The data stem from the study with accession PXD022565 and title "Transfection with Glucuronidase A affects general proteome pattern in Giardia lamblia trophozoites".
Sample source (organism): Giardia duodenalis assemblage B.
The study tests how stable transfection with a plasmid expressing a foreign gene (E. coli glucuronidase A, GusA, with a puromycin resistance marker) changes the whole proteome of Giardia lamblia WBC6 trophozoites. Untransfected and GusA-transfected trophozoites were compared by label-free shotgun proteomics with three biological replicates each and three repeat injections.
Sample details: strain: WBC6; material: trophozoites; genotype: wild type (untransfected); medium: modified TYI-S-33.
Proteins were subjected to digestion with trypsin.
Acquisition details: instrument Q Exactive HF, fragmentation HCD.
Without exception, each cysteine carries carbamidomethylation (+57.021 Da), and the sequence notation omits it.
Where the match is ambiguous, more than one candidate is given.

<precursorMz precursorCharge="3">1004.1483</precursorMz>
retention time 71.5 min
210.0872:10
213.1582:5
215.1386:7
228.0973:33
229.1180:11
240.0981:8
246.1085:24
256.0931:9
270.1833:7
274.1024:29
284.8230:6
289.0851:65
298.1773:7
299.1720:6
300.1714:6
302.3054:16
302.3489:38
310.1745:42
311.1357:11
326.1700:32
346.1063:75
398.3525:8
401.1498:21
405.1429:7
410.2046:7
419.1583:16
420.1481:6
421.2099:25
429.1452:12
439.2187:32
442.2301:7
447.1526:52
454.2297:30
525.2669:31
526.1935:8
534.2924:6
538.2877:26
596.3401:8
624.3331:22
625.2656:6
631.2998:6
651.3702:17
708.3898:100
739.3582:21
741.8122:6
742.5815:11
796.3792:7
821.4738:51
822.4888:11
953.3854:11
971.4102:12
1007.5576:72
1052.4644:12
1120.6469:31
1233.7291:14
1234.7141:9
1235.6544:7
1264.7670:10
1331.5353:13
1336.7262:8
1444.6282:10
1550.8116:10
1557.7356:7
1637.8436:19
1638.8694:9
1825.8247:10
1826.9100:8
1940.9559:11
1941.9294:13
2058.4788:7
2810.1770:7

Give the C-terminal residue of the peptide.
Lysine, symbol K.

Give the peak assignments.
310.17 y2; 439.22 y3; 538.29 y4; 651.37 y5; 708.39 y6; 821.47 y7; 1007.56 y8; 1120.65 y9; 1233.73 y10; 1550.81 y13; 1637.84 y14; 1940.96 y17; 289.09 b2; 346.11 b3; 447.15 b4; 971.41 b9; 421.21 y3-H2O; 429.15 b4-H2O; 526.19 b5-H2O; 625.27 b6-H2O; 953.39 b9-H2O; 1052.46 b10-H2O; 419.16 a4; 213.16 int LV; 229.12 int VE; 256.09 int DGT-H2O; 270.18 int GLV; 274.10 int DGT; 298.18 int TPV; 299.17 int QAV; 300.17 int LW; 326.17 int PVE; 405.14 int SGME; 454.23 int PVEQ; 525.27 int PVEQA; 624.33 int PVEQAV

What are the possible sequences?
{"(ac)-MDGTPVEQAVDGMSGMELLWLGLVEYK": "99%"}

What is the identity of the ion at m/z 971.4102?
At m/z 971.4102: b9, corresponding to the first 9 residues (MDGTPVEQA), charge 1+.

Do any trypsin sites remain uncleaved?
The peptide contains none.